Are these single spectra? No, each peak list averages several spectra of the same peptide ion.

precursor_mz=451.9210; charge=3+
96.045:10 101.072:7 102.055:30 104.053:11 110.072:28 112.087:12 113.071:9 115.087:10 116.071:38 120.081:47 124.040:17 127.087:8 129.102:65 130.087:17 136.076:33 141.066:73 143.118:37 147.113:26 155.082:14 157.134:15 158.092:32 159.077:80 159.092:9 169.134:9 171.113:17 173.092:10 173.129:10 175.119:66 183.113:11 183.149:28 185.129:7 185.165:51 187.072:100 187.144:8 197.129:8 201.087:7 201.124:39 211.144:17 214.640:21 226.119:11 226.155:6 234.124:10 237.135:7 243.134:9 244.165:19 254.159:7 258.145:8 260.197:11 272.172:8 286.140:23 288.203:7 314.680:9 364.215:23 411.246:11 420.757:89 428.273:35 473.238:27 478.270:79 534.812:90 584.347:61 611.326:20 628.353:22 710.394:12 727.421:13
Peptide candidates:
1. GEVLDIVAEPRR (0.99)
Source protein: Exoribonuclease 2 (rnb, P30850)
Protein's organism: Escherichia coli
Residues whose order the peaks leave open: G1-E2, A8-E9, P10-R11
Matched peaks: 175.119 (y1 +R); 428.273 (y3 +PR); 214.640 (y3++); 628.353 (y5 +AE); 314.680 (y5++); 727.421 (y6 +V); 364.215 (y6++); 420.757 (y7++ +I); 478.270 (y8++ +D); 534.812 (y9++ +L); 584.347 (y10++ +V); 187.072 (b2 +GE); 286.140 (b3 +V); 158.092 (y1-NH3); 411.246 (y3-NH3); 611.326 (y5-NH3); 710.394 (y6-NH3); 159.077 (a2); 258.145 (a3); 143.118 (VA-CO internal); 171.113 (VA internal); 173.092 (AE-CO internal); 201.087 (AE internal); 254.159 (PR internal); 102.055 (imm. E); 112.087 (imm. R-NH3)

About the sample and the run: Sample source (organism): Escherichia coli. The data were collected using HCD fragmentation.